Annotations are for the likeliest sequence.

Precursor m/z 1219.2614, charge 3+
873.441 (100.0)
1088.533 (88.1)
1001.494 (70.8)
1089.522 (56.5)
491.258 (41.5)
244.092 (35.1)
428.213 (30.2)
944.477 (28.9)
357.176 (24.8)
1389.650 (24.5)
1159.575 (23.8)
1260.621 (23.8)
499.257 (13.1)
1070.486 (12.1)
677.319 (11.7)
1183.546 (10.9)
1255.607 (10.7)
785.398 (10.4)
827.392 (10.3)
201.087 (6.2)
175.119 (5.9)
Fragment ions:
ion	m/z
y1	175.119
int(AE)	201.087
b2	244.092
b3	357.176
b4	428.213
y5	491.258
b5	499.257
y7	677.319
y9	873.441
y10	944.477
y11	1001.494
b12	1070.486
y12	1088.533
y13	1159.575
b13	1183.546
y14	1260.621
y15	1389.650
Shortlist:
- DQLAAGEGDAAALAAELSEIAAEVETASGAPVADSAASR | 0.90
Formula: C151H247N43O62; Precursor error: +3.5 ppm; Bond coverage: 16 of 38; From protein: Cytochrome c550, putative (SPO1515, Q5LT99); Residues: 159-197; Organism: Ruegeria pomeroyi; Measured neutral mass: 3654.762 Da; Order taken from the database: D1-Q2, G6-A12, A14-V24, P31-V32, A33-D34, S35-S38

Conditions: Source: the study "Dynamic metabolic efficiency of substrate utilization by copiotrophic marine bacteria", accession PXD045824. Organisms in this study: Alteromonas macleodii and Ruegeria pomeroyi DSS-3. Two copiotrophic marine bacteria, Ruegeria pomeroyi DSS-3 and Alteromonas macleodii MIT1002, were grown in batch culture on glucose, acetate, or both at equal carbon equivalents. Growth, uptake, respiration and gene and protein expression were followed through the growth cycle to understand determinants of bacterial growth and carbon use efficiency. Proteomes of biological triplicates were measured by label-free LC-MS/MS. Enzyme used for proteolysis: trypsin. Run on Orbitrap Fusion.